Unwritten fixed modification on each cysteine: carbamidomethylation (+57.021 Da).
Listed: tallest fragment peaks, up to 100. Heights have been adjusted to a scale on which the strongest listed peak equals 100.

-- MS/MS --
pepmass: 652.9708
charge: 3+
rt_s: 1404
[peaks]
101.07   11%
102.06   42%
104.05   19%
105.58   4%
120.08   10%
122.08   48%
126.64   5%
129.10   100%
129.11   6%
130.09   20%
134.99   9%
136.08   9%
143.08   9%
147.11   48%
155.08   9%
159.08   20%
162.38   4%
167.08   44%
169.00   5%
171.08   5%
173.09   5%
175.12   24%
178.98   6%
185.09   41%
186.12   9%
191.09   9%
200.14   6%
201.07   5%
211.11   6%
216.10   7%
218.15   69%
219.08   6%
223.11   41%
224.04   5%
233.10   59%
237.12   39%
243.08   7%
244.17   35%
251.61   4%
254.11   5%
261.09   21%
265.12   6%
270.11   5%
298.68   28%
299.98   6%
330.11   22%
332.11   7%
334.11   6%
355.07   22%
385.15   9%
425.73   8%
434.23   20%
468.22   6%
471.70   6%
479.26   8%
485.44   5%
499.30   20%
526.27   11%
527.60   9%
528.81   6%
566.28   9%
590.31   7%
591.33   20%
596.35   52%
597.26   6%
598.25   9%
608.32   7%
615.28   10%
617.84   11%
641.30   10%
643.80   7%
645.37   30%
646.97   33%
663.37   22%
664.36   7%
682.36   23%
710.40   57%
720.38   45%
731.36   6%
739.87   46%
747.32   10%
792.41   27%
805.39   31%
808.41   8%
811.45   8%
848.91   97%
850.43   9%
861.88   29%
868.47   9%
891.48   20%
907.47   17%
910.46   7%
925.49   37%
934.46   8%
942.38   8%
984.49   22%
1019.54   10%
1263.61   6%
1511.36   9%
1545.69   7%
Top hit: EMSMDESKQVETKTDAK - 0.99
Molecular formula: C78H133N21O33S2 | Bonds covered: 12 of 16 | From protein: Leiomodin-1 (LMOD1, P29536) | Precursor neutral mass: 1955.891 Da
Assignments: 129.10 [y1-H2O], 848.91 [y15++], 218.15 [y2], 233.10 [a2], 147.11 [y1], 739.87 [y13++], 102.06 [a1], 646.97 [parent-H2O+++], 805.39 [y14++], 792.41 [y7], 682.36 [y12++], 330.11 [b3-H2O], 663.37 [y6], 261.09 [b2], 130.09 [y1-NH3], 891.48 [y8], 434.23 [y4], 104.05 [immonium M], 617.84 [y11++], 101.07 [immonium Q], 1019.54 [y9], 566.28 [y15+++], 332.11 [internal DES], 243.08 [b2-H2O], 334.11 [internal SMD], 731.36 [y13-NH3++], 200.14 [y2-H2O]

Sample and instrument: The biological material was derived from Homo sapiens. Conditions of this sample: run type: fraction series; material: ureter tissue; clinical group: healthy; extract: whole tissue protein extract, OFFGel isoelectric focusing prefractionation, tryptic digest; method: Q Exactive, 120 min reversed-phase gradient, DDA; fraction: OFFGel fraction 6. The digest was prepared with trypsin. Peptides were fragmented with HCD.